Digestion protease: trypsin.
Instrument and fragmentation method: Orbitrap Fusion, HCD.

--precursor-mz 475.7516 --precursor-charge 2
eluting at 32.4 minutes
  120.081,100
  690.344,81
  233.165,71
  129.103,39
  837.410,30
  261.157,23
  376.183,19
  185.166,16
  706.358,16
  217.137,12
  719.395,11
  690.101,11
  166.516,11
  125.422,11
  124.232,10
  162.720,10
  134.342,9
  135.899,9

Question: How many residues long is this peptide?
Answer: A total of 9 residues.

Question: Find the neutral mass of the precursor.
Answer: Taking the proton mass 1.00728 off the m/z and then multiplying by 2 gives 949.489 Da.

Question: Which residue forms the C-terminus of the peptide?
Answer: Lysine (K)

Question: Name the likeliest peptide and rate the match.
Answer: LFGGTVDNK (high)

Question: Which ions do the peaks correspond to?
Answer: 120.081 = imm F | 129.103 = y1-H2O+ | 233.165 = a2+ | 261.157 = b2+ | 376.183 = y3+ | 690.344 = b7+ | 837.410 = y8+

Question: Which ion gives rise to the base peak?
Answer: The peak at m/z 120.081 belongs to imm F, i.e. the immonium ion of phenylalanine.